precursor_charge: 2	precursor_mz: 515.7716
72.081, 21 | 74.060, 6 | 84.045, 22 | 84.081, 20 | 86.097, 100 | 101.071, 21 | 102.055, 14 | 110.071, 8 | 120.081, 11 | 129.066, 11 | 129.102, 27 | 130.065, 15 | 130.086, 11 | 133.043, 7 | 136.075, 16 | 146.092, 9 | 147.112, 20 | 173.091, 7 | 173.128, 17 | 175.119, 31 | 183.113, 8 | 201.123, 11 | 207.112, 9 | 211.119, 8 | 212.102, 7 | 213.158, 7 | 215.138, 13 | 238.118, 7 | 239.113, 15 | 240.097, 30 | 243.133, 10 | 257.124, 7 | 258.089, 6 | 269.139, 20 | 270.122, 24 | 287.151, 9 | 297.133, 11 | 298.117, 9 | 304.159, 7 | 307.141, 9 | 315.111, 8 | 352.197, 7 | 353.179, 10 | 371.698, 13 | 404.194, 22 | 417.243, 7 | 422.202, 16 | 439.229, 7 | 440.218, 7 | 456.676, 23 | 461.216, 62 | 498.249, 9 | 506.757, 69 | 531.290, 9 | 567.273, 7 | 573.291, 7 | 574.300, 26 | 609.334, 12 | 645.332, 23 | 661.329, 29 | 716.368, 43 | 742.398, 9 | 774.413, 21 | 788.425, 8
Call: QQLSIGPC(+57.02)K 0.99
Matched intensity: 50%; Bond coverage: 7 of 8; Protein: Arf-GAP with GTPase, ANK repeat and PH domain-containing protein 1 (Agap1, Q8BXK8); Protein positions: 236-244
Peak identities: 86.097 imm. L/I; 461.216 y4; 240.097 b2-17; 661.329 y6; 129.102 y1-18; 574.300 y5; 404.194 y3; 84.045 imm. Q-17; 774.413 y7; 101.071 a1; 147.112 y1; 84.081 imm. K-17; 173.128 LS-28 internal; 239.113 b2-18; 609.334 b6-18; 130.086 y1-17; 201.123 LS internal; 353.179 b3-17; 307.141 y2; 315.111 GPC(+57.02) internal; 183.113 LS-18 internal; 133.043 imm. C(cam); 352.197 b3-18; 439.229 b4-18; 257.124 b2; 258.089 PC(+57.02) internal

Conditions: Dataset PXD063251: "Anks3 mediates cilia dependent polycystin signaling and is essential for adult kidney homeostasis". Species: Mus musculus. Sample conditions: strain: Pkd1 flox/flox; Pax8rtTA; TetOCre; material: primary kidney cell culture; extract: anti-Anks3 immunoprecipitate, 75 kDa gel band. Proteins were cut into peptides with trypsin. Instrument: Q Exactive Plus.